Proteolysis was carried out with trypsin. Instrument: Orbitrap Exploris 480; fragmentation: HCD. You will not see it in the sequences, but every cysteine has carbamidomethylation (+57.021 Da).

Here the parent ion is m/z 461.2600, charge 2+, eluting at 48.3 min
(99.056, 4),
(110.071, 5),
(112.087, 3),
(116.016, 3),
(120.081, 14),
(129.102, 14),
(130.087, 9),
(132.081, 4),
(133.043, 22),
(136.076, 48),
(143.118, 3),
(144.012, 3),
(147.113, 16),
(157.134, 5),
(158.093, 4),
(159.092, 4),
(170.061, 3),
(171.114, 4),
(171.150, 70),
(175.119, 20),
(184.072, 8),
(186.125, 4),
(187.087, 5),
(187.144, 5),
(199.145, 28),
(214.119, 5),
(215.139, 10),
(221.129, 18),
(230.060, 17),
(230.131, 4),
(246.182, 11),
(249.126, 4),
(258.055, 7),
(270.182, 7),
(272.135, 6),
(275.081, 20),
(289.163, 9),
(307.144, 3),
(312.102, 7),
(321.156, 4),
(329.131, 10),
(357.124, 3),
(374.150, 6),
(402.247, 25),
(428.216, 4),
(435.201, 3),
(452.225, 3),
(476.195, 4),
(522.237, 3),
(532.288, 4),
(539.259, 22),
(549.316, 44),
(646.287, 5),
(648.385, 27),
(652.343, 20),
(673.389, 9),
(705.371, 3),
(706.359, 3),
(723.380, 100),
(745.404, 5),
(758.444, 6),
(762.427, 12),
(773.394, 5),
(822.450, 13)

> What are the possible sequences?
VVALSNYR (99%)

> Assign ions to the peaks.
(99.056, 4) ?,
(110.071, 5) ?,
(112.087, 3) R-NH3 immonium,
(116.016, 3) ?,
(120.081, 14) ?,
(129.102, 14) ?,
(130.087, 9) ?,
(132.081, 4) ?,
(133.043, 22) ?,
(136.076, 48) Y immonium,
(143.118, 3) int(VA-CO),
(144.012, 3) ?,
(147.113, 16) ?,
(157.134, 5) ?,
(158.093, 4) y1-NH3,
(159.092, 4) ?,
(170.061, 3) ?,
(171.114, 4) int(VA),
(171.150, 70) a2,
(175.119, 20) y1,
(184.072, 8) ?,
(186.125, 4) ?,
(187.087, 5) ?,
(187.144, 5) ?,
(199.145, 28) b2,
(214.119, 5) ?,
(215.139, 10) ?,
(221.129, 18) ?,
(230.060, 17) ?,
(230.131, 4) ?,
(246.182, 11) ?,
(249.126, 4) ?,
(258.055, 7) ?,
(270.182, 7) b3,
(272.135, 6) ?,
(275.081, 20) ?,
(289.163, 9) ?,
(307.144, 3) ?,
(312.102, 7) ?,
(321.156, 4) y2-NH3,
(329.131, 10) ?,
(357.124, 3) ?,
(374.150, 6) ?,
(402.247, 25) ?,
(428.216, 4) ?,
(435.201, 3) y3-NH3,
(452.225, 3) y3,
(476.195, 4) ?,
(522.237, 3) y4-NH3,
(532.288, 4) ?,
(539.259, 22) y4,
(549.316, 44) ?,
(646.287, 5) ?,
(648.385, 27) ?,
(652.343, 20) y5,
(673.389, 9) ?,
(705.371, 3) y6-H2O,
(706.359, 3) y6-NH3,
(723.380, 100) y6,
(745.404, 5) ?,
(758.444, 6) ?,
(762.427, 12) ?,
(773.394, 5) ?,
(822.450, 13) y7
Probably mixed in: CNVFINR, 2+, precursor 461.73. Ions: b2 275.08, y2 289.16, b3 374.15, y3 402.25, y4 549.32, y5 648.39, y6 762.43